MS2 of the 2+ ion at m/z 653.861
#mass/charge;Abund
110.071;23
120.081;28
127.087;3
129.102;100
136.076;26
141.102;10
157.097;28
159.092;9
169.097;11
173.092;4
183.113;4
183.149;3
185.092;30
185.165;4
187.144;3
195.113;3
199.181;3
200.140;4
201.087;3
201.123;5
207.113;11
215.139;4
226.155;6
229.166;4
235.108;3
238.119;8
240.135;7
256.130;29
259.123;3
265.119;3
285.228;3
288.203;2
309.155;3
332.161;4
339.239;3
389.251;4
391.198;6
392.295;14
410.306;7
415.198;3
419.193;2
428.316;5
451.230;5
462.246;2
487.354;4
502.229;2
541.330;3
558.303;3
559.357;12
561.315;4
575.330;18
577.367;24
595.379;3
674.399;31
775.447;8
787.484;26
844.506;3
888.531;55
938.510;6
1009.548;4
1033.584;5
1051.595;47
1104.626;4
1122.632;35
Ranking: {"SPAYTLVWTRL": 0.99}
Modifications: none
Explained intensity: 56%
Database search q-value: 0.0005
Protein: Basement membrane-specific heparan sulfate proteoglycan core protein (HSPG2, P98160)
Taxon: Homo sapiens
Order not fixed by the main ion series: S1-P2, R10-L11
Annotation:
136.076 → Imm-Y
141.102 → int(PA-CO)
157.097 → a2
159.092 → Imm-W
169.097 → int(PA)
185.092 → b2
187.144 → int(TL-CO)
207.113 → int(AY-CO)
215.139 → int(TL)
235.108 → int(AY)
238.119 → b3-H2O
256.130 → b3
265.119 → int(YT)
288.203 → y2
332.161 → int(PAY)
389.251 → y3
391.198 → a4
419.193 → b4
502.229 → b5-H2O
558.303 → y4-NH3
575.330 → y4
674.399 → y5
787.484 → y6
888.531 → y7
1033.584 → y8-H2O
1051.595 → y8
1104.626 → y9-H2O
1122.632 → y9

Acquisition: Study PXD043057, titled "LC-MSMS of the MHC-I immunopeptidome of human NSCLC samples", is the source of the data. Sample from Homo sapiens. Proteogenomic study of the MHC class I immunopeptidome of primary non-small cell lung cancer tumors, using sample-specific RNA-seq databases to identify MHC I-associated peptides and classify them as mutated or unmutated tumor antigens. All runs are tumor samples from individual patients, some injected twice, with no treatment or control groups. Conditions of this sample: material: lung tumor tissue; clinical group: non-small cell lung carcinoma; extract: MHC class I immunoprecipitation (W6/32), eluted peptides. Protease treatment was omitted before the peptides were measured. Data acquired on orbitrap.